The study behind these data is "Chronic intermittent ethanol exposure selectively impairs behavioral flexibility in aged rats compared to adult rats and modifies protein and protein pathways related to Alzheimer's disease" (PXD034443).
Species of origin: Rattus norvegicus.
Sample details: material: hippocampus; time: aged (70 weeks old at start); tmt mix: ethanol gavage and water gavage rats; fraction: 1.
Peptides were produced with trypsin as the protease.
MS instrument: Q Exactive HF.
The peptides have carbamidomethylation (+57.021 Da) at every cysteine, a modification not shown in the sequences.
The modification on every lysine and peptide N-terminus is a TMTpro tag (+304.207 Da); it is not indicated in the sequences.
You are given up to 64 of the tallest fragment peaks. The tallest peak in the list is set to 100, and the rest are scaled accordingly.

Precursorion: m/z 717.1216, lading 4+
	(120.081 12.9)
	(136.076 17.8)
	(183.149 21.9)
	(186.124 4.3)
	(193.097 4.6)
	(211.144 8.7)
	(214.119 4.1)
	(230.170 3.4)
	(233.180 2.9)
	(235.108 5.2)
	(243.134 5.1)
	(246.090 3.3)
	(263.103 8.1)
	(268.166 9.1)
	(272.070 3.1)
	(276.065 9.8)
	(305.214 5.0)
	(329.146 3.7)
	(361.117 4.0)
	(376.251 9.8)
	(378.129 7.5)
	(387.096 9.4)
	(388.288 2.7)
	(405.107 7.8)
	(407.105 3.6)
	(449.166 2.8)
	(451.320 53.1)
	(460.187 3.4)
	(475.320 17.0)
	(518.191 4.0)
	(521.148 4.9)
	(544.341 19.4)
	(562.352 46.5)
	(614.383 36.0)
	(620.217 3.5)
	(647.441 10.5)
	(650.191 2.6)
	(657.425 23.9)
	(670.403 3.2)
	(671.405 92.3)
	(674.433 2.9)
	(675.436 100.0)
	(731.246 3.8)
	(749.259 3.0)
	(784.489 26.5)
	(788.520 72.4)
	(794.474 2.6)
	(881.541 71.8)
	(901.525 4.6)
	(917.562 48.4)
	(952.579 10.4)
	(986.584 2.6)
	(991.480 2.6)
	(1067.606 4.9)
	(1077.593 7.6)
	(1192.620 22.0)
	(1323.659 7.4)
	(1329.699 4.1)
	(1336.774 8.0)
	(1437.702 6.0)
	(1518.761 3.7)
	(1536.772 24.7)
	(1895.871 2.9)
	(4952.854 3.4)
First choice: AVSIIECDMNVDFDAPLGYK
Confidence in the match: almost certain, 99%
PTMs: only the fixed ones; Elemental formula: C115[13C]14H203N25[15N]4O39S2; Calculated mass: 2864.4585 Da; Precursor mass error: -0.4 ppm; Intensity explained: 94%; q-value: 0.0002; Protein: Ubiquitin recognition factor in ER-associated degradation protein 1 (Ufd1, Q9ES53); Location: 179-198; Species: Rattus norvegicus; Neutral mass: 2864.457 Da; Residues the ladder does not order: D12-F13
Fragment matches:
| m/z | ion |
|---|---|
| 451.320 | y1 |
| 614.383 | y2 |
| 671.405 | y3 |
| 784.489 | y4 |
| 881.541 | y5 |
| 952.579 | y6 |
| 1067.606 | y7 |
| 1329.699 | y9 |
| 376.251 | b1 |
| 475.320 | b2 |
| 562.352 | b3 |
| 675.436 | b4 |
| 788.520 | b5 |
| 917.562 | b6 |
| 1077.593 | b7 |
| 1192.620 | b8 |
| 1323.659 | b9 |
| 1437.702 | b10 |
| 1536.772 | b11 |
| 544.341 | b3-H2O |
| 657.425 | b4-H2O |
| 1518.761 | b11-H2O |
| 1895.871 | b14-H2O |
| 647.441 | a4 |
| 183.149 | int PL-CO |
| 186.124 | int NV-CO |
| 211.144 | int PL |
| 214.119 | int NV |
| 235.108 | int DF-CO |
| 243.134 | int IE |
| 246.090 | int MN |
| 263.103 | int DF |
| 268.166 | int PLG |
| 276.065 | int CD |
| 329.146 | int NVD |
| 361.117 | int DMN |
| 378.129 | int DFD |
| 387.096 | int ECD-H2O |
| 405.107 | int ECD |
| 407.105 | int CDM |
| 449.166 | int DFDA |
| 460.187 | int DMNV |
| 518.191 | int IECD |
| 521.148 | int CDMN |
| 120.081 | imm F |
| 136.076 | imm Y |
| 305.214 | intact tag |